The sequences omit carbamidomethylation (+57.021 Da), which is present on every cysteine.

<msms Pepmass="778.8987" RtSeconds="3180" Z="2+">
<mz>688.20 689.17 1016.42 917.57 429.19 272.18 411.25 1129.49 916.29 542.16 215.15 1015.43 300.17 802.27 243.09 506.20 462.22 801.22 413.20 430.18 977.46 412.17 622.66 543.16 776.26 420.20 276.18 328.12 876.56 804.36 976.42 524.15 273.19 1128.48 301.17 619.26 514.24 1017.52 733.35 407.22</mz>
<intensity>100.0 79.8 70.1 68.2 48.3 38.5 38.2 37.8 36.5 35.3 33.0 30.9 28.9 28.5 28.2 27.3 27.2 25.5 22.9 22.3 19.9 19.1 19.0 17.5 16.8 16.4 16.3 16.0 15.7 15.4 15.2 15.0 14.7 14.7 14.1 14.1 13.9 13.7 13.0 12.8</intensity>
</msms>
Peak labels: y2 276.18, y4 462.22, y6 688.20, y7 801.22, y8 916.29, y9 1015.43, y10 1128.48, b2 243.09, b3 429.19, b4 542.16, b3-18 411.25, b4-18 524.15, a2 215.15, a4 514.24
Shortlist:
  ELWLVDIPEGEEK, probability 99%
Modifications: none | Calculated mass: 1555.7770 Da | Precursor error: +3.8 ppm | Neutral mass: 1555.783 Da | Order taken from the database: E1-L2, P8-E9, G10-E11, E12-K13

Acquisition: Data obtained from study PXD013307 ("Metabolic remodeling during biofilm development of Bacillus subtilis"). Organism(s): Bacillus subtilis subsp. subtilis NCIB 3610 = ATCC 6051 = DSM 10. Sample details: strain: NCIB 3610; material: pellicle biofilm cells; time: 32 h. Proteins were digested with trypsin. The fragmentation method was HCD. Fragment tolerance: 0.5 m/z.